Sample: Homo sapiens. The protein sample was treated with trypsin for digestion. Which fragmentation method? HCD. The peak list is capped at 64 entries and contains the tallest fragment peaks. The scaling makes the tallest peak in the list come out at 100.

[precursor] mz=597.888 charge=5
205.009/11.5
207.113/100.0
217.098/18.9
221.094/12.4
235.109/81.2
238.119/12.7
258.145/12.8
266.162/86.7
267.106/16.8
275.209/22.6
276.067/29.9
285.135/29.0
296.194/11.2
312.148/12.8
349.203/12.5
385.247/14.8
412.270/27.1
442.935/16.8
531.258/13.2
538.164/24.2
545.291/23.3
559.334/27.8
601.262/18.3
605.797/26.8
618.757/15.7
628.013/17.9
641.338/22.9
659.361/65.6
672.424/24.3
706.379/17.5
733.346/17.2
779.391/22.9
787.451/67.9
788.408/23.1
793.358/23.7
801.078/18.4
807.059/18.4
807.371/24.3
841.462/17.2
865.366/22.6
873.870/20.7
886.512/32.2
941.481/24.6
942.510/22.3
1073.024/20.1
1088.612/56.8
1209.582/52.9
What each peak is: 207.113 (a2) | 217.098 (b2-H2O) | 235.109 (b2) | 258.145 (internal SLG) | 275.209 (y2) | 412.270 (y3) | 538.164 (internal C(cam)DFD) | 559.334 (y4) | 672.424 (y5) | 787.451 (y6) | 886.512 (y7) | 1088.612 (y9) | 1209.582 (y19++)
Candidate sequences:
#1 FSLGYC(cam)DFDLRPC(cam)HETTVDIFHKK (0.90)
Modified residues: carbamidomethylation on C6 and carbamidomethylation on C13 | Elemental formula: C134H197N35O39S2 | Theoretical neutral mass: 2984.3949 Da | Bonds covered: 9 of 23